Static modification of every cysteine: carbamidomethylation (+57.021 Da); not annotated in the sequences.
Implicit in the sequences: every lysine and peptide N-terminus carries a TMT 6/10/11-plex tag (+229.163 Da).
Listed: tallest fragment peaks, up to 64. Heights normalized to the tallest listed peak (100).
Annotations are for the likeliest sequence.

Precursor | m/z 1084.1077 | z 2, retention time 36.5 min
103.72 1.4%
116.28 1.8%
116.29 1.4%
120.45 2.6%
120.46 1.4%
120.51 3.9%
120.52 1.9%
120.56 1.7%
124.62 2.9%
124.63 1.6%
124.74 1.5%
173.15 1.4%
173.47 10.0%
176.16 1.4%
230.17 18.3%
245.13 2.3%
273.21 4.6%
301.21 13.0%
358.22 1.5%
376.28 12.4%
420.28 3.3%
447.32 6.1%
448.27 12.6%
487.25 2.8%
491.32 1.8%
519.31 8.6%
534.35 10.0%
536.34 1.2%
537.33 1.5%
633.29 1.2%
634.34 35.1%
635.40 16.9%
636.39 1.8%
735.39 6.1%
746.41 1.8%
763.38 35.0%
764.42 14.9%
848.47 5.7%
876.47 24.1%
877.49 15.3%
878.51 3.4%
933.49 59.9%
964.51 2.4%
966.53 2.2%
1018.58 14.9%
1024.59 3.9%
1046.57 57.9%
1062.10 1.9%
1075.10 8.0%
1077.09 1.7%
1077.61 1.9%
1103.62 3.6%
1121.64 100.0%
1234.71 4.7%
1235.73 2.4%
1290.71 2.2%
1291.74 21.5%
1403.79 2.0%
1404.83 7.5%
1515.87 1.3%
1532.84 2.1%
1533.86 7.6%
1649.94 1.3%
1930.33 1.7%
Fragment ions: 376.28 is y1, 447.32 is y2, 534.35 is y3, 635.40 is y4, 1024.59 is y7, 1121.64 is y8, 1234.71 is y9, 1291.74 is y10, 1404.83 is y11, 1533.86 is y12, 301.21 is b1, 448.27 is b2, 519.31 is b3, 634.34 is b4, 763.38 is b5, 876.47 is b6, 933.49 is b7, 1046.57 is b8, 1290.71 is b10, 1403.79 is b11, 1532.84 is b12, 1103.62 is y8-18, 1515.87 is y12-18, 273.21 is a1, 420.28 is a2, 491.32 is a3, 735.39 is a5, 848.47 is a6, 1018.58 is a8, 1075.10 is parent-18(2+), 245.13 is PF internal, 358.22 is IPF internal, 487.25 is PFLE internal, 230.17 is whole tag
Top hit: AFADEIGIPFLETSAK (prob. 99%)
Modifications: only the fixed ones | Chemical formula: C95[13C]8H161N19[15N]2O29 | Theoretical neutral mass: 2166.1978 Da | Precursor error: +1.4 ppm | Matched intensity: 85% | Bond coverage: 15 of 15 | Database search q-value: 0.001 | Residues the ladder does not order: none

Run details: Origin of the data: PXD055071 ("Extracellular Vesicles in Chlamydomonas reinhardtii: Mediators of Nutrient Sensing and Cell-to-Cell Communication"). Species: Chlamydomonas reinhardtii. Conditions of this sample: material: extracellular vesicles from culture medium. The protease used was trypsin. The mass spectrometer used was Orbitrap Fusion, with HCD as the fragmentation method.